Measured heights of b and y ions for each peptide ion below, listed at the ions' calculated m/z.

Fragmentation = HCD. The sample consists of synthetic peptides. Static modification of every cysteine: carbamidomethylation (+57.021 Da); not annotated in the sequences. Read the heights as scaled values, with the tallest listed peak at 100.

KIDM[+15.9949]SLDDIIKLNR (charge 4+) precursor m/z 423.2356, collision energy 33
175.1190(48) [y1],
201.6266(1) [y3(2+)],
242.1863(12) [b2],
252.6280(7) [b4(2+)],
265.6741(11) [y4(2+)],
289.1619(27) [y2],
322.2161(20) [y5(2+)],
357.2133(41) [b3],
378.7581(24) [y6(2+)],
402.2459(61) [y3],
436.2716(34) [y7(2+)],
493.7851(100) [y8(2+)],
504.2487(10) [b4],
530.3409(93) [y4],
550.3271(21) [y9(2+)],
591.2807(21) [b5],
593.8431(9) [y10(2+)],
643.4250(59) [y5],
756.5090(7) [y6],
871.5359(4) [y7],
986.5629(5) [y8]

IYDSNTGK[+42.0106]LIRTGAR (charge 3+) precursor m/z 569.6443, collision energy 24
277.1547(9) [b2],
392.1816(3) [b3],
507.3144(4) [y9(2+)],
557.8382(4) [y10(2+)],
614.8597(6) [y11(2+)],
658.3757(18) [y12(2+)],
715.8892(100) [y13(2+)],
797.4208(39) [y14(2+)]

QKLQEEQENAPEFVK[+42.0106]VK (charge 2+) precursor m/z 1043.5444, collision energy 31
147.1128(8) [y1],
246.1812(14) [y2],
257.1608(8) [b2],
370.2449(34) [b3],
416.2867(64) [y3],
515.3552(27) [y4],
662.4236(24) [y5],
888.5189(100) [y7],
979.5151(11) [y16(2+)],
1073.5990(14) [y9],
1198.5698(14) [b10],
1202.6416(26) [y10],
1330.7002(13) [y11],
1459.7427(12) [y12],
1588.7853(13) [y13]

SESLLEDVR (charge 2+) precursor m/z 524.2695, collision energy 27
175.1190(5) [y1],
217.0819(63) [b2],
274.1874(37) [y2],
304.1139(27) [b3],
316.1741(3) [y5(2+)],
372.7162(1) [y6(2+)],
389.2143(15) [y3],
416.2322(3) [y7(2+)],
417.1980(7) [b4],
518.2569(42) [y4],
530.2820(3) [b5],
631.3409(75) [y5],
744.4250(23) [y6],
831.4570(100) [y7]

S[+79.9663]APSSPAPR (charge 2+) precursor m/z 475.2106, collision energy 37
175.1190(3) [y1],
220.6344(6) [y4(2+)],
264.1505(2) [y5(2+)],
272.1717(7) [y2],
343.2088(4) [y3],
356.1928(33) [y7(2+)],
440.2616(49) [y4],
527.2936(40) [y5],
614.3256(100) [y6],
711.3784(40) [y7],
782.4155(2) [y8]

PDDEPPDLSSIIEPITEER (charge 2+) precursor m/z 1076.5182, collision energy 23
175.1190(5) [y1],
304.1616(5) [y2],
328.1139(4) [b3],
433.2041(4) [y3],
457.1565(26) [b4],
534.2518(7) [y4],
554.2093(9) [b5],
744.3887(47) [y6],
766.2890(16) [b7],
848.4436(100) [y15(2+)],
873.4312(24) [y7],
879.3730(13) [b8],
912.9649(7) [y16(2+)],
966.4051(7) [b9],
970.4784(2) [y17(2+)],
986.5153(18) [y8],
1053.4371(4) [b10],
1099.5994(6) [y9],
1166.5211(8) [b11],
1186.6313(8) [y10],
1273.6635(16) [y11],
1279.6052(11) [b12],
1386.7474(12) [y12],
1408.6478(16) [b13],
1598.8271(4) [y14],
1618.7847(2) [b15],
1695.8800(5) [y15]

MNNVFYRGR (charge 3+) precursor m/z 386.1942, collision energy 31
175.1190(28) [y1],
232.1404(5) [y2],
246.0907(4) [b2],
276.1561(7) [y4(2+)],
349.6903(17) [y5(2+)],
399.2245(13) [y6(2+)],
456.2459(39) [y7(2+)],
513.2674(100) [y8(2+)],
551.3049(3) [y4],
698.3733(4) [y5]

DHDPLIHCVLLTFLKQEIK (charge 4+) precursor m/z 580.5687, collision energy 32
147.1128(44) [y1],
253.0931(100) [b2],
260.1969(62) [y2],
323.2001(7) [y5(2+)],
368.1201(71) [b3],
414.7036(12) [b7(2+)],
453.2764(15) [y7(2+)],
465.1729(8) [b4],
494.7189(25) [b8(2+)],
503.8002(9) [y8(2+)],
517.2980(27) [y4],
543.6446(22) [y13(3+)],
544.2531(46) [b9(2+)],
578.2569(32) [b5],
600.7952(59) [b10(2+)],
616.8843(12) [y10(2+)],
645.3930(54) [y5],
651.3849(31) [y16(3+)],
657.3372(26) [b11(2+)],
666.4185(12) [y11(2+)],
687.3593(13) [b17(3+)],
689.7272(11) [y17(3+)],
691.3409(31) [b6],
707.8610(16) [b12(2+)],
746.4338(27) [y12(2+)],
758.4771(32) [y6],
781.3952(8) [b13(2+)],
814.9633(25) [y13(2+)],
905.5455(24) [y7],
1006.5931(28) [y8],
1119.6772(11) [y9]

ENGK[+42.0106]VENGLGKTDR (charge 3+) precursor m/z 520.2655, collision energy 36
175.1190(42) [y1],
244.0928(11) [b2],
288.6586(9) [y5(2+)],
301.1143(4) [b3],
373.7114(17) [y7(2+)],
391.1936(34) [y3],
430.7329(35) [y8(2+)],
495.2542(45) [y9(2+)],
519.2885(12) [y4],
544.7884(68) [y10(2+)],
576.3100(100) [y5],
629.8411(3) [y11(2+)],
658.3519(10) [y12(2+)],
689.3940(17) [y6],
715.3734(3) [y13(2+)],
746.4155(30) [y7],
860.4584(46) [y8],
989.5010(26) [y9],
1088.5695(18) [y10]

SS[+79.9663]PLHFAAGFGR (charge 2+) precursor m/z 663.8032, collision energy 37
175.1190(9) [y1],
232.1404(3) [y2],
379.2088(2) [y3],
431.7196(30) [y8(2+)],
436.2303(9) [y4],
488.2616(2) [y9(2+)],
507.2674(16) [y5],
536.7880(8) [y10(2+)],
578.3045(60) [y6],
725.3729(100) [y7],
862.4318(47) [y8],
975.5159(35) [y9],
1072.5687(3) [y10]